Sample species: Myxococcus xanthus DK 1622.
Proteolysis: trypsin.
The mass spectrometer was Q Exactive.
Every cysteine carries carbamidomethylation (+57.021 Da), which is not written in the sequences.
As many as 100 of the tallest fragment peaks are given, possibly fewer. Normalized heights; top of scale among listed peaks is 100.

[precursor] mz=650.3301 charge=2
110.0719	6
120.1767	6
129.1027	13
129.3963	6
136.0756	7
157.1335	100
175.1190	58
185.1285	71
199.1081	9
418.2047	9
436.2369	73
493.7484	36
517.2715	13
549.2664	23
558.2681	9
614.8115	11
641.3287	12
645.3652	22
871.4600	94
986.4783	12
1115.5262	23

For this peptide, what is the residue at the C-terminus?
That is arginine (R).

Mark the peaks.
175.1190 (y1), 418.2047 (y3), 517.2715 (y4), 645.3652 (y5), 871.4600 (y7), 436.2369 (y7 2+), 986.4783 (y8), 493.7484 (y8 2+), 1115.5262 (y9), 558.2681 (y9 2+), 614.8115 (y10 2+), 185.1285 (b2), 549.2664 (y9-H2O 2+), 157.1335 (a2), 641.3287 (prec-H2O 2+)

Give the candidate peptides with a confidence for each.
ALEDPEKVNER
Probability correct: 0.99
Next best: none